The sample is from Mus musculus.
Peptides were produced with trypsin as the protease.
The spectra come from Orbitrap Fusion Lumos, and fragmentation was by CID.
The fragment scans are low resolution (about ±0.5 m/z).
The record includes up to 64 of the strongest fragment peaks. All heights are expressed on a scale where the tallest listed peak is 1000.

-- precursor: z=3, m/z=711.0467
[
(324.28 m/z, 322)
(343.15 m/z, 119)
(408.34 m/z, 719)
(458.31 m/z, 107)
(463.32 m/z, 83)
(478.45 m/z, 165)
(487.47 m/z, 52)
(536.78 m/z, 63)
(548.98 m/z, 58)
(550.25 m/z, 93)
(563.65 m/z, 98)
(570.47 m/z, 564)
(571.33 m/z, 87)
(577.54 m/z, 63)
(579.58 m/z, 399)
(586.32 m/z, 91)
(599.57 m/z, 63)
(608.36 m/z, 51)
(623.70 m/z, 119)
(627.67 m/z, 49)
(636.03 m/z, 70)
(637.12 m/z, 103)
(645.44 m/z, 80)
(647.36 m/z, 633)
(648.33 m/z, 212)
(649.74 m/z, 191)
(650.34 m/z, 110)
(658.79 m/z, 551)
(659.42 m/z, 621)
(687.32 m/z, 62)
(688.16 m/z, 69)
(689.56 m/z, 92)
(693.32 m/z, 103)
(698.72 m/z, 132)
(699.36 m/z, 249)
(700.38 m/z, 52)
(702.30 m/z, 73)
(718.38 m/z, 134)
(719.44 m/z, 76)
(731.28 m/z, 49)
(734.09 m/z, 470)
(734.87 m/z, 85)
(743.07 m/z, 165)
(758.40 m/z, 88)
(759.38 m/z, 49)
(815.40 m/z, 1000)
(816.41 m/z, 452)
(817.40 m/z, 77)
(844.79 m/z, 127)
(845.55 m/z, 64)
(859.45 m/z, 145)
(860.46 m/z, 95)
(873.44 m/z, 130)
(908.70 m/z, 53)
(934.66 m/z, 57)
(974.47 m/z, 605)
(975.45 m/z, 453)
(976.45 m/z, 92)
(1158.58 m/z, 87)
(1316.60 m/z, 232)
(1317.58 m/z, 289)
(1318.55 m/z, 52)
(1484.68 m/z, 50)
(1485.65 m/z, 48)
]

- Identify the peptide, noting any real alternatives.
  1. [+229.1629]-DLQTATDPSGTPAPSSK[+229.1629] [firm, 99%]

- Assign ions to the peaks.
  - y2, 463.32
- y3, 550.25
- y4, 647.36
- y4++, 324.28
- y5, 718.38
- y6, 815.40
- y6++, 408.34
- y8++, 487.47
- y11++, 637.12
- b2, 458.31
- b3, 586.32
- b5, 758.40
- b6, 859.45
- b7, 974.47
- b9, 1158.58
- b10++, 608.36
- b11, 1316.60
- b11++, 658.79
- b13, 1484.68
- b13++, 743.07
- y8-H2O++, 478.45
- b11-H2O++, 649.74
- b13-H2O++, 734.09
- y10++ or b9++, 579.58
- y4 M+1, 648.33
- y5 M+1, 719.44
- b5 M+1, 759.38
- y6 M+1, 816.41
- b6 M+1, 860.46
- b7 M+1, 975.45
- b13 M+1, 1485.65

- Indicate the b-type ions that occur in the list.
  b2, b3, b5, b6, b7, b9, b10, b11 and b13.

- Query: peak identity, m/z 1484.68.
  m/z 1484.68 corresponds to b13, i.e. the first 13 residues (DLQTATDPSGTPA), charge 1+.